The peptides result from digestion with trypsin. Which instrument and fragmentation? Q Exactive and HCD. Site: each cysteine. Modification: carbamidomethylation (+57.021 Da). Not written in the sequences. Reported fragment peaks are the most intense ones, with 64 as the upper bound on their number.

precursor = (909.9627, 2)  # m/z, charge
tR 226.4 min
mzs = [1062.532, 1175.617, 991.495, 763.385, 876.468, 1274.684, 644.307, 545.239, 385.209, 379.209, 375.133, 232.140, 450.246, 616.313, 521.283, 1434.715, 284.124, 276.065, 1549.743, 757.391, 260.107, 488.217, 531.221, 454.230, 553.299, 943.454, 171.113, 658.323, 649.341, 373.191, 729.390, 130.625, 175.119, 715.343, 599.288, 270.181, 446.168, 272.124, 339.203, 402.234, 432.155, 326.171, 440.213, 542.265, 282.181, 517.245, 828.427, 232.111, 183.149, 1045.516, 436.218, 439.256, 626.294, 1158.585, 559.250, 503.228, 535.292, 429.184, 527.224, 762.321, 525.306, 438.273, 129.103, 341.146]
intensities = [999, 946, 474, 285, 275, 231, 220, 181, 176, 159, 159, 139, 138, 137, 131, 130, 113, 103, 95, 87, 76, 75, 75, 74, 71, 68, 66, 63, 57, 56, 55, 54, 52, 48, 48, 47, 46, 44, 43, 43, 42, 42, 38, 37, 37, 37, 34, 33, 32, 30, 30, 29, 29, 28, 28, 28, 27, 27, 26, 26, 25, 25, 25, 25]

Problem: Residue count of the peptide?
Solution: Residue count: 17.

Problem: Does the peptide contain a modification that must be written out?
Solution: No modifications to list.

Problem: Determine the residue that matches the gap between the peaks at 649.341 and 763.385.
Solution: The gap comes to 114.044. The residue that fits is asparagine (N), residue mass 114.043.

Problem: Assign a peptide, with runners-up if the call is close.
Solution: LGVDCVIADINQAAFGR (prob. 99%)

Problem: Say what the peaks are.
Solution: y1 +R at 175.12, y2 +G at 232.14, y3 +F at 379.21, y4 +A at 450.25, y5 +A at 521.28, y6 +Q at 649.34, y7 +N at 763.39, y8 +I at 876.47, y9 +D at 991.50, y10 +A at 1062.53, y11 +I at 1175.62, y12 +V at 1274.68, y13 +C at 1434.72, y14 +D at 1549.74, b2 +LG at 171.11, b3 +V at 270.18, b4 +D at 385.21, b5 +C at 545.24, b6 +V at 644.31, b7 +I at 757.39, b8 +A at 828.43, b9 +D at 943.45, y11-NH3 at 1158.59, b5-H2O at 527.22, b6-H2O at 626.29, a5 at 517.25, a6 at 616.31, internal CV-CO at 232.11, internal CV at 260.11, internal GVD at 272.12, internal DC at 276.07, internal CVI at 373.19, internal VDC at 375.13, internal GVDC at 432.16, internal DCVI at 488.22

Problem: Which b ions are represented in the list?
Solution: b2, b3, b4, b5, b6, b7, b8 and b9.

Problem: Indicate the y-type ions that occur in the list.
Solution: y1, y2, y3, y4, y5, y6, y7, y8, y9, y10, y11, y12, y13 and y14.